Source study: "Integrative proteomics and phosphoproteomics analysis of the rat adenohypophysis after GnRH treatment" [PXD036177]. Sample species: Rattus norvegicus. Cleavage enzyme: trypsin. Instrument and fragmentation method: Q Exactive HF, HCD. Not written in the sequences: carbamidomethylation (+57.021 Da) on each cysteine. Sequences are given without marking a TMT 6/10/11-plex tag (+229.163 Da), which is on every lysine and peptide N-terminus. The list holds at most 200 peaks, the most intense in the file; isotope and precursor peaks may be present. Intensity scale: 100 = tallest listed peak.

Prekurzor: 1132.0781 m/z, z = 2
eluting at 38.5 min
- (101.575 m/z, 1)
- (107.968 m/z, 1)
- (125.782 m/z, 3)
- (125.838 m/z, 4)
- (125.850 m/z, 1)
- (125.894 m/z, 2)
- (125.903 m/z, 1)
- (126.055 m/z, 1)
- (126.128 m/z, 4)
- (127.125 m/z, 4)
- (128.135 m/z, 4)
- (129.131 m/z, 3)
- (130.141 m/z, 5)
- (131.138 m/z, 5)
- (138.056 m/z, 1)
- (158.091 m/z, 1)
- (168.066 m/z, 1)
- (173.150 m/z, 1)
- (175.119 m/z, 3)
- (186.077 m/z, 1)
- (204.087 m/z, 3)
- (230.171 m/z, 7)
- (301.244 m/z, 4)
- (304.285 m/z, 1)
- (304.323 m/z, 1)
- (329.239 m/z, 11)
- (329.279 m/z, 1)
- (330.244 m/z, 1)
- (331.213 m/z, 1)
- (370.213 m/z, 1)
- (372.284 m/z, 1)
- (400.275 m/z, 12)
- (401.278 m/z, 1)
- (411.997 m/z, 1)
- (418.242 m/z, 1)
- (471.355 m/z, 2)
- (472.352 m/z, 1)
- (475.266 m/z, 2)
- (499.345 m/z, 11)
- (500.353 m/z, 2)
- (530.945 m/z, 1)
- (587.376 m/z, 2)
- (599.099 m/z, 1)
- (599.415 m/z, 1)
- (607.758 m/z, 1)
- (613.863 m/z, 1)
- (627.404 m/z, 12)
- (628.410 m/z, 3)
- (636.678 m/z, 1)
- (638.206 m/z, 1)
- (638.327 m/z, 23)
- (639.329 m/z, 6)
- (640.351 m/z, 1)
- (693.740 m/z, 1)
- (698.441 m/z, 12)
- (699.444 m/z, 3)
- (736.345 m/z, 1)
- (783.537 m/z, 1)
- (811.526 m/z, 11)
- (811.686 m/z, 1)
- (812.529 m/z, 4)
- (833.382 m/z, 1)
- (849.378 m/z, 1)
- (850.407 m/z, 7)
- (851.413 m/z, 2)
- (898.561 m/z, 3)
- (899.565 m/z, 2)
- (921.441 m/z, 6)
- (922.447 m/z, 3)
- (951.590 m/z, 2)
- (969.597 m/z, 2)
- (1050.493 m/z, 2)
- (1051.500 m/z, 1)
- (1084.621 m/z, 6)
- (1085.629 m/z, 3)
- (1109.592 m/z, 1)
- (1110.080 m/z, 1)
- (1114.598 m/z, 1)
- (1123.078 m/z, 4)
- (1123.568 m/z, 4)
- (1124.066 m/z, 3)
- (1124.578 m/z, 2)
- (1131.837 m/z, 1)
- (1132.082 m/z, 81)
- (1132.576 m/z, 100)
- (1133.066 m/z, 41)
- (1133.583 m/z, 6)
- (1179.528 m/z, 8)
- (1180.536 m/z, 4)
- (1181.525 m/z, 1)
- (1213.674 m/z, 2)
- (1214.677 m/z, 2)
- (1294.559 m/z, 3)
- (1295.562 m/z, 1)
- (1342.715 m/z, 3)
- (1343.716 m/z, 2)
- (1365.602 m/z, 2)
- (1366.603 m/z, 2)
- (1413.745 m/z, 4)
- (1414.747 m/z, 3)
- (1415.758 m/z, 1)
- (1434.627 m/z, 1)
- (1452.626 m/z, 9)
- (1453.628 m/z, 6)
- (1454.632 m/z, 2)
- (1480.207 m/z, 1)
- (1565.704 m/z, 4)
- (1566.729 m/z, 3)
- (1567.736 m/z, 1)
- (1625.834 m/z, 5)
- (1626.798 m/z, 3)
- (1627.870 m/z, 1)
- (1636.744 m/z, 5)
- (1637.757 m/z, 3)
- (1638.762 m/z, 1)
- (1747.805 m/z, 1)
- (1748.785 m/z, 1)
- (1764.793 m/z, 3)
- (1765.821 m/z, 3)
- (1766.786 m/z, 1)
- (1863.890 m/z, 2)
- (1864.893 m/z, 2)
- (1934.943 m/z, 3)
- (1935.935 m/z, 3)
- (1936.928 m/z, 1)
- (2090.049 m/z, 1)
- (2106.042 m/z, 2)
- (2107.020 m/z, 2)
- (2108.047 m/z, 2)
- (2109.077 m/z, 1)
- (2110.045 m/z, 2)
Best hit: VAVQAISADEEAPDYGSGVR
Est. probability: 0.99
Modifications: only the fixed ones | Chemical formula: C94[13C]4H156N25[15N]O35 | Precursor error: +3.8 ppm | Cleavages seen: 17 of 19 | Precursor neutral mass: 2262.142 Da
Assignments:
| m/z | ion |
|---|---|
| 1132.576 | prec^2 M+1 |
| 1132.082 | prec^2 |
| 638.327 | y6 |
| 400.275 | b2 |
| 698.441 | b5 |
| 627.404 | b4 |
| 499.345 | b3 |
| 329.239 | b1 |
| 811.526 | b6 |
| 1452.626 | y14 |
| 1179.528 | y11 |
| 230.171 | intact tag |
| 850.407 | y8 |
| 1084.621 | b9 |
| 1453.628 | y14 M+1 |
| 639.329 | y6 M+1 |
| 921.441 | y9 |
| 1625.834 | b14 |
| 1636.744 | y16 |
| 131.138 | reporter |
| 130.141 | reporter |
| 1413.745 | b12 |
| 127.125 | reporter |
| 1565.704 | y15 |
| 812.529 | b6 M+1 |
| 128.135 | reporter |
| 1123.078 | prec-H2O^2 |
| 1180.536 | y11 M+1 |
| 301.244 | a1 |
| 126.128 | reporter |
| 129.131 | reporter |
| 1637.757 | y16 M+1 |
| 175.119 | y1 |
| 898.561 | b7 |
| 1342.715 | b11 |
| 699.444 | b5 M+1 |
| 1414.747 | b12 M+1 |
| 1764.793 | y17 |
| 1294.559 | y12 |
| 922.447 | y9 M+1 |
| 1085.629 | b9 M+1 |
| 628.410 | b4 M+1 |
| 1050.493 | y10 |
| 475.266 | y5 |
| 1343.716 | b11 M+1 |
| 1365.602 | y13 |
| 500.353 | b3 M+1 |
| 1213.674 | b10 |
| 851.413 | y8 M+1 |
| 1864.893 | y18 M+1 |
| 471.355 | a3 |
| 1863.890 | y18 |
| 1214.677 | b10 M+1 |
| 969.597 | b8 |
| 951.590 | b8-H2O |
| 1366.603 | y13 M+1 |
| 899.565 | b7 M+1 |
| 1454.632 | y14 M+2 |
| 1051.500 | y10 M+1 |
| 833.382 | y8-NH3 |
| 330.244 | b1 M+1 |
| 1295.562 | y12 M+1 |
| 401.278 | b2 M+1 |
| 1638.762 | y16 M+2 |
| 1747.805 | y17-NH3 |
| 331.213 | y3 |
| 372.284 | a2 |
| 1434.627 | y14-H2O |
| 418.242 | y4 |
| 1415.758 | b12 M+2 |
| 158.091 | y1-NH3 |